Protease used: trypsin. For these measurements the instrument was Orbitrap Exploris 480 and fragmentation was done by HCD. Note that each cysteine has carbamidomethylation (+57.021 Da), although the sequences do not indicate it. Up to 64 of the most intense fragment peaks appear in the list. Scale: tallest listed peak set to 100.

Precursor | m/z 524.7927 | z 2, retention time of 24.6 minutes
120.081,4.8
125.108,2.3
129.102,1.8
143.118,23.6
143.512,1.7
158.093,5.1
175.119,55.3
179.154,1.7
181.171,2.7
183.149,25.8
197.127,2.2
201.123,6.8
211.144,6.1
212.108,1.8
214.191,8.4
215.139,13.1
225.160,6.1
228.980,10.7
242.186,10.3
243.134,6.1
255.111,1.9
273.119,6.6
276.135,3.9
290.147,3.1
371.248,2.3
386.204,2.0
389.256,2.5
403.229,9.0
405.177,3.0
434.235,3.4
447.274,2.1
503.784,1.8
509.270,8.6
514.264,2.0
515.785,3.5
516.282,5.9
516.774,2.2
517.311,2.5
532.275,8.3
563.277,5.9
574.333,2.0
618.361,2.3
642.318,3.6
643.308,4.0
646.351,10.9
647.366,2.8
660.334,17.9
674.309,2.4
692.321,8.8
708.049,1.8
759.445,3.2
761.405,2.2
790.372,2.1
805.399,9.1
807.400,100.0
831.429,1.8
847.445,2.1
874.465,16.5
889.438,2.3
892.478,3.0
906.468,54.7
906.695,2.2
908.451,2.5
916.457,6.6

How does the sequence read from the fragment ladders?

For precursor m/z 524.7927 and charge 2+: neutral mass 1047.571 Da.

y series, reading in from the C-terminus, initial value water plus a proton (19.018):
y1 175.119: +156.101 = R
y2 290.147: +115.028 = D
y3 403.229: +113.082 = L/I
y4 532.275: +129.046 = E
y5 660.334: +128.059 = Q
y6 807.400: +147.066 = F
y7 906.468: +99.068 = V
Subtracting the last y ion from MH+: 142.11 = K(+14.02)

b ladder, read from the N-terminal end, beginning with a proton (1.007):
b2 242.186: +241.179 = perhaps K + L/I (order unknown)
b3 389.256: +147.070 = F
b4 517.311: +128.055 = Q
b5 646.351: +129.040 = E
b6 759.445: +113.094 = L/I
b7 874.465: +115.020 = D
From the last b ion up to MH+ less water: 156.10 = R

The matched peptide reads K(me)VFQELDR and has a calculated mass of 1047.571 Da. The steps do not tell L from I, so the letters chosen there are not shown by the ladders.

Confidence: probable
Annotated peaks: 120.08 is imm F | 158.09 is y1-NH3 | 175.12 is y1 | 214.19 is a2 | 215.14 is int(EL-CO) | 225.16 is b2-NH3 | 242.19 is b2 | 243.13 is int(EL) | 273.12 is y2-NH3 | 276.14 is int(FQ) | 290.15 is y2 | 371.25 is b3-H2O | 386.20 is y3-NH3 | 389.26 is b3 | 403.23 is y3 | 405.18 is int(FQE) | 514.26 is y4-H2O | 515.79 is precursor-H2O²⁺ | 516.28 is precursor-NH3²⁺ | 517.31 is b4 | 532.28 is y4 | 618.36 is a5 | 642.32 is y5-H2O | 643.31 is y5-NH3 | 646.35 is b5 | 660.33 is y5 | 759.45 is b6 | 790.37 is y6-NH3 | 807.40 is y6 | 874.47 is b7 | 889.44 is y7-NH3 | 906.47 is y7